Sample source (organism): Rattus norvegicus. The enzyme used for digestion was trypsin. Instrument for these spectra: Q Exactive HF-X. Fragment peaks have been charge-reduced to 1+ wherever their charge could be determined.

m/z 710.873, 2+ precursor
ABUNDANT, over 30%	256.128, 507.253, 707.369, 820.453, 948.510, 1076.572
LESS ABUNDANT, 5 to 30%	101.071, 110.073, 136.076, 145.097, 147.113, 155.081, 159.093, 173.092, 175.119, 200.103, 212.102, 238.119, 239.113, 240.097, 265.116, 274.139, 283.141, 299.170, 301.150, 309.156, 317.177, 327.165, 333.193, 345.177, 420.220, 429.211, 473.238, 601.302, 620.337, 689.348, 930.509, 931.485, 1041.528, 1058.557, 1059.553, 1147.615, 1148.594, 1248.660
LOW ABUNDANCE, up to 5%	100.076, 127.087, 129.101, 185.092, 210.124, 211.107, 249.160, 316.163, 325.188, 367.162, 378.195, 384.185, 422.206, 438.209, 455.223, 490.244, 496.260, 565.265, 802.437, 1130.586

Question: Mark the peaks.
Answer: y1 +R (175.119); y3 +GT (333.193); y4 +S (420.220); y5 +S (507.253); y6 +L (620.337); y7 +S (707.369); y8 +I (820.453); y9 +Q (948.510); y10 +Q (1076.572); y11 +A (1147.615); y12 +T (1248.660); b2 +AT (173.092); b3 +T (274.139); b4 +A (345.177); b5 +Q (473.238); b6 +Q (601.302); y3-NH3 (316.163); y8-H2O (802.437); y9-H2O (930.509); y9-NH3 (931.485); y10-H2O (1058.557); y10-NH3 (1059.553); y11-NH3 (1130.586); b2-H2O (155.081); b3-H2O (256.128); b4-H2O (327.165); b5-H2O (455.223); a2 (145.097); internal AQ (200.103); internal TAQ-H2O (283.141); internal TAQ (301.150); internal TAQQ (429.211); immonium Q (101.071)

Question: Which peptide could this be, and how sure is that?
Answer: ATTAQQISLSSGTR
Estimated probability: 99%

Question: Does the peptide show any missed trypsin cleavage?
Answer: Missed cleavages: none.

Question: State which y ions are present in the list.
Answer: y1, y3, y4, y5, y6, y7, y8, y9, y10, y11 and y12.

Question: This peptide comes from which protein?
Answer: Splicing factor, arginine/serine-rich 14 (Predicted) (Sugp2, A6KA71), residues 679 to 692.

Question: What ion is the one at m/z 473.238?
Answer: Peak at m/z 473.238, assigned b5: the first 5 residues (ATTAQ), charge 1+.